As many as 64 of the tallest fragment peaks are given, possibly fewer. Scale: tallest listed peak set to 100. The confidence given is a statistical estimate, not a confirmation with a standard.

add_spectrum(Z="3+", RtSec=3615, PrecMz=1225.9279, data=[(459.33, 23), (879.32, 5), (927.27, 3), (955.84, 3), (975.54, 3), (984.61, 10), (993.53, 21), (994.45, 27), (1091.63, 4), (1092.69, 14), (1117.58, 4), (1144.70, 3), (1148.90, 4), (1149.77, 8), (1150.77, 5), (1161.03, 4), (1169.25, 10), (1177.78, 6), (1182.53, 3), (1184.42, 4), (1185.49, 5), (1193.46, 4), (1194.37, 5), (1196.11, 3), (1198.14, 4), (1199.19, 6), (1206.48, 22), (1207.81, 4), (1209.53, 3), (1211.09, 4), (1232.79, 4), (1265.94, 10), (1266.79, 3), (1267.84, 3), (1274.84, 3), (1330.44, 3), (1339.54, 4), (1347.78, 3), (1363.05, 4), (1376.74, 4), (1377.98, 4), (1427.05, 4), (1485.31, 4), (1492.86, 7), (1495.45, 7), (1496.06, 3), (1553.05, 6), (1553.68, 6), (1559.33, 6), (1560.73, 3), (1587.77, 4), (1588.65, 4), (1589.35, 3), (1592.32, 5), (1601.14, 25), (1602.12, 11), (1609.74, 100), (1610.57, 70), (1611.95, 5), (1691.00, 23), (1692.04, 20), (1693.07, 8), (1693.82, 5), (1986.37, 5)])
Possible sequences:
* (+57.02)-GDNQSPIELHTKDIKHDPSLQPWSASYDPGSAK 20%
* GD(+57.02)NQSPIELHTKDIKHDPSLQPWSASYDPGSAK 5%
* GDNQSPIELHTK(+57.02)DIKHDPSLQPWSASYDPGSAK 5%
Too few site-determining ions to place the modification firmly.
Observed mass: 3674.762 Da
Ions assigned (top candidate): y5 = 459.33, b17-H2O++ = 984.61, b17++ or b9-H2O = 993.53, b9-NH3 = 994.45, y20++ = 1092.69, b21++ = 1206.48, b11-NH3 = 1232.79, y12 = 1265.94, y12 M+1 = 1266.79, b23++ = 1347.78, y13-NH3 = 1376.74, b12 = 1377.98, b25++ = 1427.05, b13 = 1492.86, y28++ = 1559.33, b28++ = 1609.74, y16 = 1691.00, y16 M+1 = 1692.04

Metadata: The origin of the sample is Mus musculus. The sample: strain: C57BL/6J; material: soleus muscle; treatment: hypergravity. For digestion, trypsin was used. Instrument: LTQ Orbitrap Elite. Low-resolution MS/MS; allow 0.5 m/z on fragment masses.